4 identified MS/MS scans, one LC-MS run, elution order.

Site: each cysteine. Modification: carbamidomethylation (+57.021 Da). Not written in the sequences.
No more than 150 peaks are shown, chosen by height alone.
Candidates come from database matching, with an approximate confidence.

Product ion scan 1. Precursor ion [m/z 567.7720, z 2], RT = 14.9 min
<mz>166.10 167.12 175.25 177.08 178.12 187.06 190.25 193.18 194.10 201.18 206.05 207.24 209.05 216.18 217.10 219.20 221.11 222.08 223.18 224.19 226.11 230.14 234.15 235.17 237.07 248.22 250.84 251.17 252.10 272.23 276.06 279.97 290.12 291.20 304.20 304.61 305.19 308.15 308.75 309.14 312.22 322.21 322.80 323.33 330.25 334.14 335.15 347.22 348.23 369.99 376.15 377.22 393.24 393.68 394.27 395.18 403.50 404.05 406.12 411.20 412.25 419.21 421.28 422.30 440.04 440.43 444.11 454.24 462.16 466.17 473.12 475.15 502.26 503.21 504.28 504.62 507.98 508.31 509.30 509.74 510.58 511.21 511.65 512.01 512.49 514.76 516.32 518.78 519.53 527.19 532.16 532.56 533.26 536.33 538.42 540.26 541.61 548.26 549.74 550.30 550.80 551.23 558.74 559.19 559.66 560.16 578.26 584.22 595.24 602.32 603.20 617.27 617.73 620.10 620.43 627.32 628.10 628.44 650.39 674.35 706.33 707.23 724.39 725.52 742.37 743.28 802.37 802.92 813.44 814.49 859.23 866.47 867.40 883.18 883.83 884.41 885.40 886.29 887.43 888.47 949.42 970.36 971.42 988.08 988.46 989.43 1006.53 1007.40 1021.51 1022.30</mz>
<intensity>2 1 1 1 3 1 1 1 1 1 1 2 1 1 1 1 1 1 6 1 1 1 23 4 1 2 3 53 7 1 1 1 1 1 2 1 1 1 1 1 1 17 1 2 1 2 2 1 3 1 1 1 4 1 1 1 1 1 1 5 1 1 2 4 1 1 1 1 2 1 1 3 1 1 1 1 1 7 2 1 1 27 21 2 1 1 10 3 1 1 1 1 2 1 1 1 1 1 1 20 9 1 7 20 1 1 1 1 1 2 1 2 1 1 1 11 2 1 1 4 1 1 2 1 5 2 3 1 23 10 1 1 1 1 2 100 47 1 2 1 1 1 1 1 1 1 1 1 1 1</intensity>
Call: IHAADSEYTK (prob. 0.99)
Modifications: none | Bonds covered: 7 of 9 | Source protein: GS catalytic domain-containing protein (AB1Y20_014018, A0AB34II45) | Species: Prymnesium parvum
Assignments: y3 +YTK (411.20) | y5 +SE (627.32) | y6 +D (742.37) | y7 +A (813.44) | y8 +A (884.41) | y9++ +H (511.21) | b2 +IH (251.17) | b3 +A (322.21) | b5 +AD (508.31) | b8 +SEY (887.43) | b2-NH3 (234.15) | b3-H2O (304.20) | a2 (223.18) | y3 M+1 (412.25) | b5 M+1 (509.30) | y6 M+1 (743.28) | y7 M+1 (814.49) | y8 M+1 (885.40) | b8 M+1 (888.47)

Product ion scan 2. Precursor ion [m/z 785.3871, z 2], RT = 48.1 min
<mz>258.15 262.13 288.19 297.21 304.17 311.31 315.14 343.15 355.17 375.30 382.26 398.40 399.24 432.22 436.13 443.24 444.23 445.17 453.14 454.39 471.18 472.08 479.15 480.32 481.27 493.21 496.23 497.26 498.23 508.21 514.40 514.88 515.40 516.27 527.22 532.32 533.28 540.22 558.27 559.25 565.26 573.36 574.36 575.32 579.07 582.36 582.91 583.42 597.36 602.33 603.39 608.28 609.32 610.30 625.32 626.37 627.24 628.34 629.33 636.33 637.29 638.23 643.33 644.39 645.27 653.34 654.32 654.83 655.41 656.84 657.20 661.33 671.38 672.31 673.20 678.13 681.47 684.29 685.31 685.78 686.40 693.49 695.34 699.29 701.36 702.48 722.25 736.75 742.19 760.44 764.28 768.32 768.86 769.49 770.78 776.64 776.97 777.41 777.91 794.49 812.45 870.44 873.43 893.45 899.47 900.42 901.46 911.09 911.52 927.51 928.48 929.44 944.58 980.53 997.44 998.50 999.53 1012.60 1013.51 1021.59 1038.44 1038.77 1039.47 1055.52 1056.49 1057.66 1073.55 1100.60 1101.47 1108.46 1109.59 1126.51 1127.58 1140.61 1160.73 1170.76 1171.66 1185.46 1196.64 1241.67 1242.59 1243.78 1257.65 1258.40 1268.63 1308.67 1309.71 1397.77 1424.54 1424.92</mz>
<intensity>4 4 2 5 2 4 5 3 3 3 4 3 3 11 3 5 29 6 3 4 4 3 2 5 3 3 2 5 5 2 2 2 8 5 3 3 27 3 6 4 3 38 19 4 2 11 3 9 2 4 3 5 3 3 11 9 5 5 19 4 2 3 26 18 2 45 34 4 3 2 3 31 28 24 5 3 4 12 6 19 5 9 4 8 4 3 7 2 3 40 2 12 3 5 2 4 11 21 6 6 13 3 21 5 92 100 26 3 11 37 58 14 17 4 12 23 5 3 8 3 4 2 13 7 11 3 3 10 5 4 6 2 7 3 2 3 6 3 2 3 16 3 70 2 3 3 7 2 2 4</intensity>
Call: SLGAGEQPEQPTIDK (prob. 0.90)
Modifications: none | Bonds covered: 8 of 14 | Source protein: Signal recognition particle SRP54 subunit M-domain domain-containing protein (AB1Y20_016434, A0AB34ICQ4) | Species: Prymnesium parvum
Assignments: y2 +DK (262.13) | y3 +I (375.30) | y5 +PT (573.36) | y6 +Q (701.36) | y8 +PE (927.51) | y9 +Q (1055.52) | y11 +GE (1241.67) | b3 +SLG (258.15) | b6 +AGE (515.40) | b7 +Q (643.33) | b10 +PEQ (997.44) | b13 +PTI (1308.67) | y6-NH3 (684.29) | y7-H2O (812.45) | b6-H2O (497.26) | b7-H2O (625.32) | b10-NH3 (980.53) | y5 M+1 (574.36)

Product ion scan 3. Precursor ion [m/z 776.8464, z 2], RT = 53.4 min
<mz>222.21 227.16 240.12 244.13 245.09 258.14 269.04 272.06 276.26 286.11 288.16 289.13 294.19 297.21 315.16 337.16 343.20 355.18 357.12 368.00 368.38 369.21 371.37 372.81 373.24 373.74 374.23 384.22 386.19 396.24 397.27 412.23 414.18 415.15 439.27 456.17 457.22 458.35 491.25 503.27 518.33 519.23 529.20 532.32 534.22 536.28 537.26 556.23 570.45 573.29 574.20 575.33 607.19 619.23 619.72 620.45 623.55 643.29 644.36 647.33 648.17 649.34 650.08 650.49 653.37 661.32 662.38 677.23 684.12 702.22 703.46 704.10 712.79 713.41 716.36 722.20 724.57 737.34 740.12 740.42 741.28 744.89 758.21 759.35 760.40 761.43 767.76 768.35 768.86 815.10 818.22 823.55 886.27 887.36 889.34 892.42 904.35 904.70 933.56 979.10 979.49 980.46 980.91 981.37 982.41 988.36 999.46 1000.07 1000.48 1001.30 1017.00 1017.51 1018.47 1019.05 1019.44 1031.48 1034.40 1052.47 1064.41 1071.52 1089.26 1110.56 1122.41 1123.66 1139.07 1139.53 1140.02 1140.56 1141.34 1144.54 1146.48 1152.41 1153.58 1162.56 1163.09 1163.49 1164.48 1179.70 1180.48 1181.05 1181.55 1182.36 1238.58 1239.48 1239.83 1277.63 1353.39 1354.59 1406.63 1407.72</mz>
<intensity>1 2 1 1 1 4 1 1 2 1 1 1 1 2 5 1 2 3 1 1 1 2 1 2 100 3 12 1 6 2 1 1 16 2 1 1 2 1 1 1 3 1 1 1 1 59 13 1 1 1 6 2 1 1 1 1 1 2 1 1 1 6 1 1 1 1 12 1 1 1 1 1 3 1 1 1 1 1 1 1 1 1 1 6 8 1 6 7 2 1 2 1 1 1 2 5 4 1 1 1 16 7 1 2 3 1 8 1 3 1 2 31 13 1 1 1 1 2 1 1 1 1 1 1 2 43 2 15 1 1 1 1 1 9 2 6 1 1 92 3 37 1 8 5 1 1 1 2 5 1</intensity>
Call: GAADVCSDQIYPEK (prob. 0.99)
Modifications: only the fixed ones | Bonds covered: 9 of 13 | Source protein: Uncharacterized protein (AB1Y20_010186, A0AB34K6F2) | Species: Prymnesium parvum
Assignments: y2 +EK (276.26) | y3 +P (373.24) | y4 +Y (536.28) | y5 +I (649.34) | y7 +DQ (892.42) | y8 +S (979.49) | y9 +C (1139.53) | y10 +V (1238.58) | y12++ +AD (712.79) | b4 (315.16) | b5 +V (414.18) | b6 +C (574.20) | b9 +SDQ (904.35) | b10 +I (1017.51) | b11 +Y (1180.48) | y2-H2O (258.14) | y3-H2O (355.18) | y4-H2O (518.33) | y6-NH3 (760.40) | b10-H2O (999.46) | b11-H2O (1162.56) | a5 (386.19) | precursor-H2O++ (767.76) | b5 M+1 (415.15) | y4 M+1 (537.26) | b6 M+1 (575.33) | y6-NH3 M+1 (761.43) | y8 M+1 (980.46) | b10 M+1 (1018.47) | y10 M+1 (1239.48)

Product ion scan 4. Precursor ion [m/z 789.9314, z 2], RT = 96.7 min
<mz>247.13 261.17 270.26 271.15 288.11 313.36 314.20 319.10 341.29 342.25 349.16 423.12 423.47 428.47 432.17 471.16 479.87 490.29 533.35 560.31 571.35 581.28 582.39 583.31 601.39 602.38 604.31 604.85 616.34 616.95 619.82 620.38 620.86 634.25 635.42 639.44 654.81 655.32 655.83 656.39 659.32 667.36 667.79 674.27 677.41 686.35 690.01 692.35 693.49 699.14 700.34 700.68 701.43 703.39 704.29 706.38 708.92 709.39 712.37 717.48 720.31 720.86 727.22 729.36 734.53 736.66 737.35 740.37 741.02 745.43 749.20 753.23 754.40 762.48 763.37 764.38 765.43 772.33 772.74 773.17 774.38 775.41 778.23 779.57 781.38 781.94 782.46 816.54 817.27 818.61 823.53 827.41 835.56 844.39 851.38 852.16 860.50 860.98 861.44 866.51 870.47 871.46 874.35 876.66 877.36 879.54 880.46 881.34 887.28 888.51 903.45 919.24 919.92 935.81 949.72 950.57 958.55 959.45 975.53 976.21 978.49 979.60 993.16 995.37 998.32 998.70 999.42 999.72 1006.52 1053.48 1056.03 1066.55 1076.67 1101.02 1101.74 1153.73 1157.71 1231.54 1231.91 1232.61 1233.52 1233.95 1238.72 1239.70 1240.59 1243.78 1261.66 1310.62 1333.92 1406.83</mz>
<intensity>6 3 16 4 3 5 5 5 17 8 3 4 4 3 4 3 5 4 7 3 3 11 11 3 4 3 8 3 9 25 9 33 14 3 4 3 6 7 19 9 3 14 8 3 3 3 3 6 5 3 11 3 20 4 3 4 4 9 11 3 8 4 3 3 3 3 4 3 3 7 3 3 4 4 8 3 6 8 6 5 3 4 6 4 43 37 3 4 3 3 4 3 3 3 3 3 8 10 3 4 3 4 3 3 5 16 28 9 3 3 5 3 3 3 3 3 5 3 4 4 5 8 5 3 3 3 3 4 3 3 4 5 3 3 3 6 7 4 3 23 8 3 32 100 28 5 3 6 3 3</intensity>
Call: GVLAPYVGLQGTFTR (prob. 0.99)
Modifications: none | Bonds covered: 6 of 14 | Source protein: Uncharacterized protein (AB1Y20_016147, A0AB34K288) | Species: Prymnesium parvum
Assignments: y5 (581.28) | y6 +Q (709.39) | y8 +GL (879.54) | y11 +PYV (1238.72) | y11++ (619.82) | b3 +GVL (270.26) | b4 +A (341.29) | b6 +PY (601.39) | b7 +V (700.34) | b9 +GL (870.47) | b10 +Q (998.70) | y6-NH3 (692.35) | precursor-H2O++ (781.38)

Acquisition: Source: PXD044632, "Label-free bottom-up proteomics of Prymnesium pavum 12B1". Organism: Prymnesium parvum. Conditions of this sample: strain: 12B1; material: lyophilized cell pellet; extract: tryptic peptides (urea/SDS lysate). enzyme=trypsin. Which instrument and fragmentation? Orbitrap Fusion and CID. Fragment m/z values are accurate only to about 0.5.